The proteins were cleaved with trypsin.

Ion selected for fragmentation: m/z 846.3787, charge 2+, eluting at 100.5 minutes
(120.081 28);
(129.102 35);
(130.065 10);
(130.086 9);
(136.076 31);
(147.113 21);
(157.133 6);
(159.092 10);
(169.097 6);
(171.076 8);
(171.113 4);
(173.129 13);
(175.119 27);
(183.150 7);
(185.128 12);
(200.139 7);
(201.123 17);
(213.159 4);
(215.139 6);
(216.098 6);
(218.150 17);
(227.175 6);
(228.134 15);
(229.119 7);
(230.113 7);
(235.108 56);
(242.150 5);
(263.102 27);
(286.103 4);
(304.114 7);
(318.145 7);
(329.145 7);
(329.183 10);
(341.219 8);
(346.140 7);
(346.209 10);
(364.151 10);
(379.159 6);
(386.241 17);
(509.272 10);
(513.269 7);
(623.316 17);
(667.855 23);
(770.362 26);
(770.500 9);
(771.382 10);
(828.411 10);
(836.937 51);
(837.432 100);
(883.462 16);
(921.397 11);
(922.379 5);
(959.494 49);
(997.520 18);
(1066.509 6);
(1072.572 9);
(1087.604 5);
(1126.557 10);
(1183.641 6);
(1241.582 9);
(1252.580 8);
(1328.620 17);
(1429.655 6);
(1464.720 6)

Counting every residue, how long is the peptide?
Number of residues: 14.

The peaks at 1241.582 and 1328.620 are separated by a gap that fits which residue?
Observed 87.038, residue mass 87.032, matched to serine (S).

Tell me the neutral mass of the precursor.
A neutral mass of 1690.743 Da follows from (m/z − 1.00728) × 2.

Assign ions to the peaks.
120.081: Imm-F; 129.102: y1-H2O+; 130.086: y1-NH3+; 136.076: Imm-Y; 147.113: y1+; 200.139: y2-H2O+; 201.123: y2-NH3+; 218.150: y2+; 235.108: a2+; 263.102: b2+; 286.103: internal TSD-H2O; 304.114: internal TSD; 329.183: y3-NH3+; 346.140: b3-H2O+; 346.209: y3+; 364.151: b3+; 509.272: y4+; 623.316: y5+; 883.462: y7+; 922.379: b8+; 997.520: y8+; 1126.557: y9+; 1241.582: y10+; 1328.620: y11+; 1429.655: y12+

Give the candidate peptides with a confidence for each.
DFTSDENLFNYQAK (prob. 99%)

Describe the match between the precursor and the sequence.
Compared with the calculated m/z (846.3810), the error amounts to -2.7 ppm.

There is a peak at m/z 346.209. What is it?
That's y3+ at m/z 346.209, in other words the last 3 residues (QAK), charge 1+.

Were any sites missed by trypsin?
No missed cleavages.

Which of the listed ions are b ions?
b2, b3 and b8.